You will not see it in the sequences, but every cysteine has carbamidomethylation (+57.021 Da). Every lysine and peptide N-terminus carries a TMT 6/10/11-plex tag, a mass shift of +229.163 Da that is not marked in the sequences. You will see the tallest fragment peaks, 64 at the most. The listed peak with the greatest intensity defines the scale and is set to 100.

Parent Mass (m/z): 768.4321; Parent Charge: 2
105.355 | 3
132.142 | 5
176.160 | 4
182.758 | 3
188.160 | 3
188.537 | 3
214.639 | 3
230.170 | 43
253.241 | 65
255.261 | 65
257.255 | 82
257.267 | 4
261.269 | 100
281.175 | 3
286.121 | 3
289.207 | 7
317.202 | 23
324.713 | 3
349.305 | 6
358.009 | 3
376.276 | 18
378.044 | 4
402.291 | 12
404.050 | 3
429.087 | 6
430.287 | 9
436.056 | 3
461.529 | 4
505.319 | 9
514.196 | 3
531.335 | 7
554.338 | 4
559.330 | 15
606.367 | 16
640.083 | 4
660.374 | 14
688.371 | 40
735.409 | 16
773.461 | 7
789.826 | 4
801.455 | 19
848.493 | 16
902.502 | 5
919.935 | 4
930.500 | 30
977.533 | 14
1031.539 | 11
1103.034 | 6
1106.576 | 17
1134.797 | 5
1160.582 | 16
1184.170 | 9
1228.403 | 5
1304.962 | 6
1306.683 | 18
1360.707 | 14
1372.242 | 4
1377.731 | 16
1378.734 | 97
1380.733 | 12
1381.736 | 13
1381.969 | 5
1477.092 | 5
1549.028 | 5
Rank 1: SIEELETEK
Posterior probability: 99%
Also possible: none
PTMs: only the fixed ones
Elemental formula: C61[13C]8H116N12[15N]2O24
Error: +0.0 ppm
Matched intensity: 37%
From protein: Shootin-1 (MGAL_10B072167, A0A8B6HQX5)
Species: Mytilus galloprovincialis
Order taken from the database: none
Fragment annotation: tag ion 230.17; a(1) 289.21; b(1) 317.20; y(1) 376.28; a(2) 402.29; b(2) 430.29; y(2) 505.32; a(3) 531.34; b(3) 559.33; y(3) 606.37; a(4) 660.37; b(4) 688.37; y(4) 735.41; a(5) 773.46; b(5) 801.46; y(5) 848.49; a(6) 902.50; b(6) 930.50; y(6) 977.53; b(7) 1031.54; y(7) 1106.58; b(8) 1160.58

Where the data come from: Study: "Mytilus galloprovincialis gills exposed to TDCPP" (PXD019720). Organism of origin: Mytilus galloprovincialis. Recorded for this sample: run type: fraction series; material: gills; mixed conditions: control, solvent control (acetone) and TDCPP 10 µg/L at 7 and 28 days; extract: high pH reversed-phase peptide fraction; fraction: fraction 1. The proteins were cleaved with trypsin. Measurements were performed with LTQ Orbitrap Elite as the instrument.